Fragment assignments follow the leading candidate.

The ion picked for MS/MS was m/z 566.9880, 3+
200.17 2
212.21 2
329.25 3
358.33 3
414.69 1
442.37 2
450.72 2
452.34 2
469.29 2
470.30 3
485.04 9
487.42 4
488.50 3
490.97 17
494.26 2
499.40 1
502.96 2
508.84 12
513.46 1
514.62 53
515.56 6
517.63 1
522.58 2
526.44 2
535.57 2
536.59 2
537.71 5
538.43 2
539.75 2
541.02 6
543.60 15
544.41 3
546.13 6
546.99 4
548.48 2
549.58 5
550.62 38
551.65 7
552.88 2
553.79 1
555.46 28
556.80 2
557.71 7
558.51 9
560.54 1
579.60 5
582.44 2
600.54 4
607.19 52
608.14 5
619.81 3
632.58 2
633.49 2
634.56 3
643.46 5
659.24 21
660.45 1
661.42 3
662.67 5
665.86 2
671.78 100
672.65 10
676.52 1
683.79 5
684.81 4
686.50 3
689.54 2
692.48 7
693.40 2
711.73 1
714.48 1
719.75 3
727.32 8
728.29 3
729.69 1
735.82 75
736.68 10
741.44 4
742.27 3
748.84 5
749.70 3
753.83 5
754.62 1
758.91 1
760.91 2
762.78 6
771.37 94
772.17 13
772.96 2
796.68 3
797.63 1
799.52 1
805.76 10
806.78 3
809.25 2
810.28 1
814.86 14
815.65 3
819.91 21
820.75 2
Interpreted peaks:
- 727.32: y6
- 550.62: y10++
- 607.19: y11++ +I
- 671.78: y12++ +E
- 735.82: y13++ +Q
- 490.97: y13+++
- 771.37: y14++ +A
- 814.86: y15++ +S
- 543.60: y15+++
- 514.62: y14+++ or y9++
- 728.29: y6 13C
Top hit: ASAQEIAEATVLALRR
Reliability: 99%
Modified residues: none
Formula: C72H127N23O24
Calculated mass: 1697.9424 Da
Error: -0.2 ppm
Intensity explained: 56%
Backbone bonds with an ion: 7 of 15
Observed mass: 1697.942 Da
Residues the ladder does not order: A7-T10, V11-R16

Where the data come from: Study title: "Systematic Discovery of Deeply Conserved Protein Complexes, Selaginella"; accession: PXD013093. Derived from Selaginella moellendorffii. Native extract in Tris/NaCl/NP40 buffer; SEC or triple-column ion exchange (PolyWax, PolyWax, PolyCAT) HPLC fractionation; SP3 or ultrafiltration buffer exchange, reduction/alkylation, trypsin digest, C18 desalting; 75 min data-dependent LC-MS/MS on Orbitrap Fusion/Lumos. Conditions of this sample: run type: fraction series; material: green tissue; extract: native protein extract, size exclusion chromatography; fraction: SEC fraction 23. Protease for the digest: trypsin. Data were collected on Orbitrap Fusion Lumos. Fragment m/z values are accurate only to about 0.5.